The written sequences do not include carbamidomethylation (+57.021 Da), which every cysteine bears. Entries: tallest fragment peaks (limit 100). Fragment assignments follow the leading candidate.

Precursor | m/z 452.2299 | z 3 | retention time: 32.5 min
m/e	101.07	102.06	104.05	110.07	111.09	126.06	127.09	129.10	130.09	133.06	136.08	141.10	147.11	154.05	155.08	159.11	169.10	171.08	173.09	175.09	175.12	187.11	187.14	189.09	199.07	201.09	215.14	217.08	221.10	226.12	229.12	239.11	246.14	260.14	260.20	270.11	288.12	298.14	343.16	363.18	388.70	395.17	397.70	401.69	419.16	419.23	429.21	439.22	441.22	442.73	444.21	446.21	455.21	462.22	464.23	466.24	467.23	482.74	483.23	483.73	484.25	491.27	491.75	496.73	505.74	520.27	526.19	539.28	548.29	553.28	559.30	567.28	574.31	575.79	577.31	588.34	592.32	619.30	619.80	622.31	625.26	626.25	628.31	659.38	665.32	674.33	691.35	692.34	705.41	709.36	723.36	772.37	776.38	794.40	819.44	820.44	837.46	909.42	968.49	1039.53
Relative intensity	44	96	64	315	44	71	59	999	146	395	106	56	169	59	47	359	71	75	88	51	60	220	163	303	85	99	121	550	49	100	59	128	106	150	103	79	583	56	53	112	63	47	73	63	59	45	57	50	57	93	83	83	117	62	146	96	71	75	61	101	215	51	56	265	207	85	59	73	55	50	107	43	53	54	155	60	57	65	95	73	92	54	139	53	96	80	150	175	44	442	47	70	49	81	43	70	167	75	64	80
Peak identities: y1 +N (133.06), y2 +L (246.14), y4 +HT (484.25), y6 +PQ (709.36), y7 +K (837.46), y7 2+ (419.23), y8 +M (968.49), y9 +A (1039.53), y9 2+ (520.27), y11 2+ +SE (628.31), b2 +VS (187.11), y2-NH3 (229.12), y4-H2O (466.24), y4-NH3 (467.23), y6-H2O (691.35), y6-NH3 (692.34), y7-H2O (819.44), y10-H2O 2+ (575.79), y11-H2O 2+ (619.30), y11-NH3 2+ (619.80), b2-H2O (169.10), b3-H2O (298.14), a2 (159.11), int(SEA-H2O) (270.11), int(SEA) (288.12), int(PQH) (363.18), int(SEAM) (419.16), int(PQHT) (464.23), int(KPQH) (491.27), int(PQHTL) (577.31), imm Q (101.07), imm E (102.06), imm M (104.05), imm H (110.07)
Ranking: {"VSEAMKPQHTLN": "confident, 99%"}
Modified residues: none | Molecular formula: C57H95N17O19S | Matched intensity: 41% | Backbone bonds with an ion: 9 of 11 | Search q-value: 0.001 | Protein's organism: Segatella baroniae | Observed mass: 1353.668 Da | Peptide ends: one end was not made by the enzyme

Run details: The sample analysed here came from Segatella baroniae B14. Conditions of this sample: strain: B14; material: cells; medium: M2-B. The digestion used trypsin. Measured on Q Exactive HF (HCD).